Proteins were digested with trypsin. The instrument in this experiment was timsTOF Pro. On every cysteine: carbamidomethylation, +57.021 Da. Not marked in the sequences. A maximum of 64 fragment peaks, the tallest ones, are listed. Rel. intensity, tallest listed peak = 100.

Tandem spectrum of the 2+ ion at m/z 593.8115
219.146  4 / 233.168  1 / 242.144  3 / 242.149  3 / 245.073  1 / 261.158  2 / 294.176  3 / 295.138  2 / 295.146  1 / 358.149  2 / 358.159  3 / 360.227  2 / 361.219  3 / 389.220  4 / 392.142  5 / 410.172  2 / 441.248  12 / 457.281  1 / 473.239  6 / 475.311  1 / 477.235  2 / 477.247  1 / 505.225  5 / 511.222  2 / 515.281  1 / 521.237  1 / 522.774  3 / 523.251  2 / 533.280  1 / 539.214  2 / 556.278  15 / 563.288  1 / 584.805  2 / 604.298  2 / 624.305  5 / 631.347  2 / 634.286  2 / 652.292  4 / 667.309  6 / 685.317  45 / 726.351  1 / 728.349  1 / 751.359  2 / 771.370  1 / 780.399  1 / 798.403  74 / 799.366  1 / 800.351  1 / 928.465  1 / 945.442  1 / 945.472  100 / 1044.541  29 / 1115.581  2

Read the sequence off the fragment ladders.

Precursor m/z 593.8115 at 2+ works out to 1185.608 Da neutral mass.

The y ions, taken from the C-terminus, build up from water plus a proton (19.018):
y2 294.176: +275.158 = a gap consistent with F + K
y3 441.248: +147.072 = F
y4 556.278: +115.030 = D
y5 685.317: +129.039 = E
y6 798.403: +113.086 = L/I
y7 945.472: +147.069 = F
y8 1044.541: +99.069 = V
y9 1115.581: +71.040 = A
Step from the last y ion to MH+: 71.03 = A

b ladder (N-terminus first), start = proton (1.007):
b ion 242.149: +241.142 = a gap consistent with L/I + Q
b ion 389.220: +147.071 = F
b ion 631.347: +242.127 = a gap consistent with E + L/I, or K + N

Putting the steps together: AAVFLEDF{275.158}. This is not a full sequence. Any L could be I.

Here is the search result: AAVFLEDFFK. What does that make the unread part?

FK weighs 275.163, for the gap of 275.158.
Calculated mass 1185.607 Da; observed 1185.608 Da.

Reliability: high
Interpreted peaks:
242.15,b3
261.16,internal FL
294.18,y2
295.15,internal FF
358.16,internal LED
360.23,internal VFL
389.22,b4
392.14,internal EDF
410.17,internal DFF
441.25,y3
473.24,y7++
522.77,y8++
539.21,internal EDFF
556.28,y4
584.81,precursor-H2O++
631.35,b6
667.31,y5-H2O
685.32,y5
728.35,b7-H2O
780.40,y6-H2O
798.40,y6
945.47,y7
1044.54,y8
1115.58,y9